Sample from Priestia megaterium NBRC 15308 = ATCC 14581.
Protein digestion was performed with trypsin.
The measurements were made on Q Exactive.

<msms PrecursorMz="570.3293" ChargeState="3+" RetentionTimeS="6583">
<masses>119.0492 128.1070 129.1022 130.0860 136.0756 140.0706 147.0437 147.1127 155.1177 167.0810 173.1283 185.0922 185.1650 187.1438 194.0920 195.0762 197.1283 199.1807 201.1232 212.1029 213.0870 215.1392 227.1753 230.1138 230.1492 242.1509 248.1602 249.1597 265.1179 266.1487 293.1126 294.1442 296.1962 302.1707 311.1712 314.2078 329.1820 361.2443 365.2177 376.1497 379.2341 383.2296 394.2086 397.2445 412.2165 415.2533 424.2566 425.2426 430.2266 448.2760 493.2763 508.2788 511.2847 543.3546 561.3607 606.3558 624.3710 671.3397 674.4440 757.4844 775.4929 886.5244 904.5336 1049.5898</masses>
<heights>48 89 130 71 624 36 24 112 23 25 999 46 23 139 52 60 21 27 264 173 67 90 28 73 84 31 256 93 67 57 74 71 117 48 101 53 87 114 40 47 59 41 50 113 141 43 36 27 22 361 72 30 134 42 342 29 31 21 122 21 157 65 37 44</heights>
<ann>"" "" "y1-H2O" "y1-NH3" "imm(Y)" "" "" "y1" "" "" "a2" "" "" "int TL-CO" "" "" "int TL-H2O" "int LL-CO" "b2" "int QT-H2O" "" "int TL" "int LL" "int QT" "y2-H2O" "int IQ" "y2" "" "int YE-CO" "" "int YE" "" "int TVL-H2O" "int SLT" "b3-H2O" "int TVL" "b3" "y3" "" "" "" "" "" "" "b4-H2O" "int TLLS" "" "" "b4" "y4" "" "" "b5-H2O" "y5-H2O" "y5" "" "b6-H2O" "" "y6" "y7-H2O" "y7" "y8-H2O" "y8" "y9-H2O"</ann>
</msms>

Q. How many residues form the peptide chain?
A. Residues: 15.

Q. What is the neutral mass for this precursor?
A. Neutral mass: 1707.966 Da; formula: (m/z − 1.00728) × 3.

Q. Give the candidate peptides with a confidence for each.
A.
1. SIQTVLYETLLSLTK, 99%

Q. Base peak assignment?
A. That peak, m/z 173.1283, is a2: the first 2 residues (SI), charge 1+, minus CO.

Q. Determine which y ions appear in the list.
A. y1, y2, y3, y4, y5, y6, y7 and y8.

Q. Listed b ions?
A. b2, b3 and b4.